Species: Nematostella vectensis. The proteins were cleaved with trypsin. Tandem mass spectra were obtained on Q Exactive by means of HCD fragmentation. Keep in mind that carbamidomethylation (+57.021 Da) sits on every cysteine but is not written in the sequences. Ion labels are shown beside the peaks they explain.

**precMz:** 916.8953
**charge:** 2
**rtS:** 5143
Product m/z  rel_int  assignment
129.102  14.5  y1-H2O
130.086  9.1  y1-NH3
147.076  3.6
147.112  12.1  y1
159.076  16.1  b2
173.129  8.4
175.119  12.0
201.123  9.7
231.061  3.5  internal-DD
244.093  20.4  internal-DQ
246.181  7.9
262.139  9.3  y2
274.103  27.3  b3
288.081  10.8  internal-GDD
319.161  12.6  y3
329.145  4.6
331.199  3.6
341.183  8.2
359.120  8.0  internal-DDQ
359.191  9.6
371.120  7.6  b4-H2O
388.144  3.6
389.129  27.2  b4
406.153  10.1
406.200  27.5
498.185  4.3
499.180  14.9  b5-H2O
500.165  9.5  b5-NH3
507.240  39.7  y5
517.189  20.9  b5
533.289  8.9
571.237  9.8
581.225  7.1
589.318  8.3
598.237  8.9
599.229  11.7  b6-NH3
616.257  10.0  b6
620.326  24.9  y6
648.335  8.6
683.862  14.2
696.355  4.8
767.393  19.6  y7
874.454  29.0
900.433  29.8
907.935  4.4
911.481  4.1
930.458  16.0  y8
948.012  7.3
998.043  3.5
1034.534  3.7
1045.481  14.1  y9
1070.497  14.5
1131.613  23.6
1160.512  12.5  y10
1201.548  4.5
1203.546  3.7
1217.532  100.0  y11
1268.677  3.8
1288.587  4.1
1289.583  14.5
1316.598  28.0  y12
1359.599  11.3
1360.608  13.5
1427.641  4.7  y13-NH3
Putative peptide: TGDDQVGDDYFLTSGDK
Conf.: confident, 99%
Competing matches: none close
Formula: C77H113N19O33; Calculated monoisotopic mass: 1831.7748 Da; Mass error: +0.7 ppm; Share of listed intensity explained: 58%; Cleavages seen: 14 of 16; Protein: Phytanoyl-CoA dioxygenase (NEMVEDRAFT_v1g164778, A7S038); Residues: 55-71; Species: Nematostella vectensis; Neutral mass: 1831.776 Da; Order not shown by the fragments: T1-G2, T13-S14
Likely also present: ISTGIASMGTSEYTGLDK (2+, m/z 915.94): b2 201.123, b4 359.191, y5 533.289, y6 696.355, y10 1070.497, y13 1359.599